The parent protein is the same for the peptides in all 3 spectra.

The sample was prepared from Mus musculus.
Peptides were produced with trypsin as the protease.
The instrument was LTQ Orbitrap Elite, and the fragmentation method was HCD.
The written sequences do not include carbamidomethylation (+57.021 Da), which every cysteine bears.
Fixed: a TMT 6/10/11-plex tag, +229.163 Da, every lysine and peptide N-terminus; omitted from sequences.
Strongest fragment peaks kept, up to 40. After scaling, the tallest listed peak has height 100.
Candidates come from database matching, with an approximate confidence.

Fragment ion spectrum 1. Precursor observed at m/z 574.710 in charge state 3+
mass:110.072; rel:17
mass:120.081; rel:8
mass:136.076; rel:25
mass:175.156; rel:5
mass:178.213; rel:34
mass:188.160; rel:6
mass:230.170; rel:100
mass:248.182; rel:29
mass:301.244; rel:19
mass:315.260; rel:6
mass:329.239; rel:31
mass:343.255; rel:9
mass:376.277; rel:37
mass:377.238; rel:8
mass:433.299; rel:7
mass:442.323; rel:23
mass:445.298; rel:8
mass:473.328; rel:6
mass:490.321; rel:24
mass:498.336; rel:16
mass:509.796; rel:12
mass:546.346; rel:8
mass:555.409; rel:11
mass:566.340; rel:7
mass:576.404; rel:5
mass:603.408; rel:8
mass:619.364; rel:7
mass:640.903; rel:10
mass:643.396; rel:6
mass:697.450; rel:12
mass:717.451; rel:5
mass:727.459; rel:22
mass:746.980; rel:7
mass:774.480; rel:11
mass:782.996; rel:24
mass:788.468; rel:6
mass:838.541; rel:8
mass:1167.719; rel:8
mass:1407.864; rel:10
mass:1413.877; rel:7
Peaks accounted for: 136.076 Y immonium; 230.170 whole tag; 301.244 a1; 329.239 b1; 376.277 y1; 442.323 b2; 498.336 y4^2; 555.409 b3; 640.903 y7^2; 697.450 y8^2; 727.459 b5; 1167.719 y6
Likeliest peptide: VLIGDVYKK 99%

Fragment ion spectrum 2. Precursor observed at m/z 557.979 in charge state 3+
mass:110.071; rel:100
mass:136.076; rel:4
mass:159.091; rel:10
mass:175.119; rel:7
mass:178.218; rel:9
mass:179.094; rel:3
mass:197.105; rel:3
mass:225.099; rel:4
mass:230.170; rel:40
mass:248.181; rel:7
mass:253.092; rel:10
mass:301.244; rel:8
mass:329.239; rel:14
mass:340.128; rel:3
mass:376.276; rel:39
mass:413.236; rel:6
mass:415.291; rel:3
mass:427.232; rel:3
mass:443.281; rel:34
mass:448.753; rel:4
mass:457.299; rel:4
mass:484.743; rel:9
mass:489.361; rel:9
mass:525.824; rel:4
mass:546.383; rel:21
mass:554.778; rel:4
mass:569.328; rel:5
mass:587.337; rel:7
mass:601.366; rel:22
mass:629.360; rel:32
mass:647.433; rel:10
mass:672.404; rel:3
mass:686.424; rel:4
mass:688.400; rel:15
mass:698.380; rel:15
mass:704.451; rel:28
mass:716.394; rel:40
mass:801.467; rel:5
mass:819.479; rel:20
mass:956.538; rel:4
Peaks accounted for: 110.071 H immonium; 159.091 W immonium; 197.105 int SH-CO; 225.099 int SH; 230.170 whole tag; 253.092 int HN(deam); 301.244 a1; 329.239 b1; 340.128 int SHN(deam); 376.276 y1; 415.291 a2; 427.232 b5^2; 443.281 b2; 484.743 b6^2; 489.361 y2; 546.383 y3; 554.778 b8-H2O^2; 601.366 a3; 629.360 b3; 647.433 y4; 688.400 a4; 698.380 b4-H2O; 704.451 y5; 716.394 b4; 801.467 y6-H2O; 819.479 y6; 956.538 y7
Likeliest peptide: VNWSHN(deam)GTGIK 99%

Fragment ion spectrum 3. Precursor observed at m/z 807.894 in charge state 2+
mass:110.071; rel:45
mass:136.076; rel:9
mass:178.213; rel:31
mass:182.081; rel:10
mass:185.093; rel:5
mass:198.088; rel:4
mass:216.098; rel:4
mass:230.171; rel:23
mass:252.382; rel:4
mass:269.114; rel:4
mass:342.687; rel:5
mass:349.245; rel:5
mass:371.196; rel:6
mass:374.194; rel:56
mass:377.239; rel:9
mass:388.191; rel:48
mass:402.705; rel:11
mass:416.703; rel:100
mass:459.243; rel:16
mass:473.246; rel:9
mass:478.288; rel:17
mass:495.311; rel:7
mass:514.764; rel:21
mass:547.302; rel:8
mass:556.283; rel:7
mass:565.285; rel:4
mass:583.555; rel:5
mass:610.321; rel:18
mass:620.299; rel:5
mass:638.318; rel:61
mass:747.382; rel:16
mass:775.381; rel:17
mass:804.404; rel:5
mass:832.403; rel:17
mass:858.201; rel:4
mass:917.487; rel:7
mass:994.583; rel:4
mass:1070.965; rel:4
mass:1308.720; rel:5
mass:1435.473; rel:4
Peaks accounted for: 110.071 H immonium; 136.076 Y immonium; 182.081 y1; 230.171 whole tag; 269.114 y2; 349.245 a1; 377.239 b1; 473.246 b6^2; 478.288 b2; 514.764 b7-H2O^2; 565.285 b8-H2O^2; 610.321 a3; 638.318 b3; 747.382 a4; 775.381 b4; 804.404 a5; 832.403 b5
Likeliest peptide: FTCHGLTTAQSY 99%

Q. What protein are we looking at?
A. Myomesin-1 (Myom1, Q62234).